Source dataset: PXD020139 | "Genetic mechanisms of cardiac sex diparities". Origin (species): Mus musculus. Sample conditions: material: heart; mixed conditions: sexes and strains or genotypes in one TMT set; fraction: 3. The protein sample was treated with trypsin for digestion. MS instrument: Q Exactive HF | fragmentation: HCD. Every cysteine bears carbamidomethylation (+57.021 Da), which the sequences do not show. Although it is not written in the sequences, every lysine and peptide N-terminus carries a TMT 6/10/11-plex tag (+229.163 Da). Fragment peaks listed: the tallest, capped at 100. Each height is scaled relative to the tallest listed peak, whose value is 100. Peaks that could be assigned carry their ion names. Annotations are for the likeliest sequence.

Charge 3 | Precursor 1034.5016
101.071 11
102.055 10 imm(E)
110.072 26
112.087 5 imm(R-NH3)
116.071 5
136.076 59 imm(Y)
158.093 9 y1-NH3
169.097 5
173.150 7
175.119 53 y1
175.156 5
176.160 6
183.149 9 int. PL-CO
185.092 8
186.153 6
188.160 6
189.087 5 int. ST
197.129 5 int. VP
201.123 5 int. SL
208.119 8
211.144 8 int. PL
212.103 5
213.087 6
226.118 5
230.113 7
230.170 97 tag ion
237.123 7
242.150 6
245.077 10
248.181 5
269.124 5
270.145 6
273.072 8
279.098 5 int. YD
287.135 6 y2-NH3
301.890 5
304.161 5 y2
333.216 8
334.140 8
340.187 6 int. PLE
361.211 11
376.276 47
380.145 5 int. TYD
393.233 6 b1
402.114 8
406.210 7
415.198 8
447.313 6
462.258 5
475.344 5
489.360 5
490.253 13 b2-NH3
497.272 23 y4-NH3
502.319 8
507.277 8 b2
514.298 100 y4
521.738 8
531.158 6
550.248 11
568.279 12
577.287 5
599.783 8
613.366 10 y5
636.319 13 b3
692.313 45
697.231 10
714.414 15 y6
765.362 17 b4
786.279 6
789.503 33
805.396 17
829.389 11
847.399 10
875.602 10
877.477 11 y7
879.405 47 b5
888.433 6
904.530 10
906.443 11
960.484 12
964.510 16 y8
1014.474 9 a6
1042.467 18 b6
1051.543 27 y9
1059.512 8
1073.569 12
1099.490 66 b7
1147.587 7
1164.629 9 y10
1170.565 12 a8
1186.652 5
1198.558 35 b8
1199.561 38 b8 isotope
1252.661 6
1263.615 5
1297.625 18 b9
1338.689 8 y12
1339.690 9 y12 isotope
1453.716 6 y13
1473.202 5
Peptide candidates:
1. YNEENYGVVSTYDSSLSSYTVPLER [high]
PTMs: only the fixed ones; Formula: C134[13C]4H206N31[15N]O49; Precursor mass error: +3.7 ppm; Cleavages seen: 20 of 24; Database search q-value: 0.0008; Protein: Ataxin-2 (Atxn2, O70305); Organism: Mus musculus; Stretches of unproven order: S10-Y12, P22-L23